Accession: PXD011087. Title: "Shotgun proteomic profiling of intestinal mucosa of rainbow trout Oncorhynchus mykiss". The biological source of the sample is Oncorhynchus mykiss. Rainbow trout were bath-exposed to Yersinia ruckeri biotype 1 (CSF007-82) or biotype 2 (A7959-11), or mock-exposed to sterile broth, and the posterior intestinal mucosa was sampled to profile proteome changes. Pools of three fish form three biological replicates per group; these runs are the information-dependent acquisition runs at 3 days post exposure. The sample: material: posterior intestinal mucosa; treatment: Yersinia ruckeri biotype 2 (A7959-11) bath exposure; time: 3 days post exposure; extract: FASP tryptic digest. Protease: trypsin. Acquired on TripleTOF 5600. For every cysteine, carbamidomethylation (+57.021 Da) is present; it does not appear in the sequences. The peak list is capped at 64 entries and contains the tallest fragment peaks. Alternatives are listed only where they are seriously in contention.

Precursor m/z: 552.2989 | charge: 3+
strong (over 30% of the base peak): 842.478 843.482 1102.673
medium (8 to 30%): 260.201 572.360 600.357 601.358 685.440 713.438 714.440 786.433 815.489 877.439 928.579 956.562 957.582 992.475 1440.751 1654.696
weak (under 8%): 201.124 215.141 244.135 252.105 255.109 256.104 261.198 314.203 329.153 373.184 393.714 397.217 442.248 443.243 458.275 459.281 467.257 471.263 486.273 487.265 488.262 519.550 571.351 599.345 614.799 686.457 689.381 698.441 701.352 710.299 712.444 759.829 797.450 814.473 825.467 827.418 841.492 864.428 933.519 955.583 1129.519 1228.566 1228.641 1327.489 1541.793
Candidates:
1. LTVIVHDGLNDMVTK	90%
Calculated mass: 1653.8760 Da
Error: -0.7 ppm
Intensity explained: 11%
Cleavages seen: 7 of 14
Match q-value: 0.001
Taxon: Oncorhynchus mykiss
Precursor neutral mass: 1653.875 Da
Residues the ladder does not order: G8-K15
Explained peaks: y8 (877.439), y9 (992.475), y10 (1129.519), y11²⁺ (614.799), y13 (1440.751), y14 (1541.793), b2 (215.141), b3 (314.203)